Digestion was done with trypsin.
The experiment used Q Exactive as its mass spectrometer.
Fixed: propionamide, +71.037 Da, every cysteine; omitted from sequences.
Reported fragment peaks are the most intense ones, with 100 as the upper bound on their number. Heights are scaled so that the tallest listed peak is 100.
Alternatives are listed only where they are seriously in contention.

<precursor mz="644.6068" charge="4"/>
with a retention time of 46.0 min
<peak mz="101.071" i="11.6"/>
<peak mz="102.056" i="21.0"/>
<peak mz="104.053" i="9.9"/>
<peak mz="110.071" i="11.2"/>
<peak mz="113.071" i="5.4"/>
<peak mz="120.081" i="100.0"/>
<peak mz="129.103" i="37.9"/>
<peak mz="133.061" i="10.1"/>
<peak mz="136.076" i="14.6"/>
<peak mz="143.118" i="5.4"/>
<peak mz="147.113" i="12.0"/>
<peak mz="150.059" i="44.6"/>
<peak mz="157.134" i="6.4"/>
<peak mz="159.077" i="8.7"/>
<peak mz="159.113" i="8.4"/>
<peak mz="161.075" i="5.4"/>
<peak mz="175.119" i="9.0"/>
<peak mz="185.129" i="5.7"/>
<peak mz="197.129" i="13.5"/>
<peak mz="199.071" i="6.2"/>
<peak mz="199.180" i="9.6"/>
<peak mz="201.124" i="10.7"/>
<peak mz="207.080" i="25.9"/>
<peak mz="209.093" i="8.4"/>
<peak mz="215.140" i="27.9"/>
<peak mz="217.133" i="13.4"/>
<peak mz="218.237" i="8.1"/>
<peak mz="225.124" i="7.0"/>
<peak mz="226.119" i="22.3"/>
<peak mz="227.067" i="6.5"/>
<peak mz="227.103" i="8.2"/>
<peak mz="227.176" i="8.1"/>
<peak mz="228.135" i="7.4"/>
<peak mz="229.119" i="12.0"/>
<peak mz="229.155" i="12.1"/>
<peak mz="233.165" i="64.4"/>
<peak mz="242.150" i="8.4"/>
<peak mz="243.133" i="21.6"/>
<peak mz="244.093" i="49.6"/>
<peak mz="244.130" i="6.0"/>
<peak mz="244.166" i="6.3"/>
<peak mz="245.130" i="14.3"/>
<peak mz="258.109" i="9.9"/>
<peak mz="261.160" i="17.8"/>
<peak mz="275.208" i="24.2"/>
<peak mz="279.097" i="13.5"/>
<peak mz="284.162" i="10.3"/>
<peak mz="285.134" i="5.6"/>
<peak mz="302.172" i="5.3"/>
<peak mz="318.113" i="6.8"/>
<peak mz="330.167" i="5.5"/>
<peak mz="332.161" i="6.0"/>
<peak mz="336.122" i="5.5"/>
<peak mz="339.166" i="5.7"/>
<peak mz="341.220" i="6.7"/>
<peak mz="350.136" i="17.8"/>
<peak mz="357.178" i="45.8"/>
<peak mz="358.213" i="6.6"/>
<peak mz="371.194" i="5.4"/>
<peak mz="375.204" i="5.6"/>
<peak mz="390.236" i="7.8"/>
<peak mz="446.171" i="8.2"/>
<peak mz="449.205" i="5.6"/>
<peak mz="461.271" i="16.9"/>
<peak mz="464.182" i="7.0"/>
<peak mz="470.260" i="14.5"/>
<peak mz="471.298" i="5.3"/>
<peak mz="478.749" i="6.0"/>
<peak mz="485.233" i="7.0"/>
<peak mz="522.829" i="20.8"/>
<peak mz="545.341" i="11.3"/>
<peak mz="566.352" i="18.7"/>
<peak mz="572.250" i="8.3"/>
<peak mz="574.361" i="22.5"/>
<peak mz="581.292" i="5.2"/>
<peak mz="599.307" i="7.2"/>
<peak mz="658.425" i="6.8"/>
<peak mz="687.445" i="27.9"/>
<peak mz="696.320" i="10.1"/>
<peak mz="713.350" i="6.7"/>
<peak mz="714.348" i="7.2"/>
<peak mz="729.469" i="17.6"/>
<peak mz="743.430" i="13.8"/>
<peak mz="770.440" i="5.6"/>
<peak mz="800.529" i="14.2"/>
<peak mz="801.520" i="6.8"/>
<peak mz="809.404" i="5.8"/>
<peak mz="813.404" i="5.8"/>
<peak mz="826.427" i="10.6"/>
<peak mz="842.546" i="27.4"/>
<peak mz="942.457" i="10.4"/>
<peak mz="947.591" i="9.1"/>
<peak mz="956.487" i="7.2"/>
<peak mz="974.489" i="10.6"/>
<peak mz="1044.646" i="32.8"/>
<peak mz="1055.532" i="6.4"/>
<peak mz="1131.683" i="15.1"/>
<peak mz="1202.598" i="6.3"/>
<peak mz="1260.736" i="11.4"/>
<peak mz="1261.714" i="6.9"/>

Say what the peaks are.
y1 +K at 147.11, y2 +K at 275.21, y3 +D at 390.24, y4 +A at 461.27, y5 +L at 574.36, y6 +L at 687.45, y7 +I at 800.53, y8 +F at 947.59, y9 +P at 1044.65, y9^2 at 522.83, y10 +S at 1131.68, y10^2 at 566.35, y11 +E at 1260.74, b2 +FI at 261.16, b3 +N at 375.20, b9 at 974.49, b11 +VE at 1202.60, y1-18 at 129.10, b7-17 at 813.40, b9-18 at 956.49, b9-18^2 at 478.75, b13-17^2 at 714.35, a2 at 233.17, GSV-18 internal at 226.12, GSV internal at 244.13, LES internal at 330.17, SPF internal at 332.16, PFI internal at 358.21, PFIL internal at 471.30, immonium E at 102.06, immonium F at 120.08

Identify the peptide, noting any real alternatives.
FINKPETGSVELESPFILLADKK (99%)

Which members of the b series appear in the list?
b2, b3, b9 and b11.

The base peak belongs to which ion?
The peak at m/z 120.081 is immonium F: the immonium ion of phenylalanine.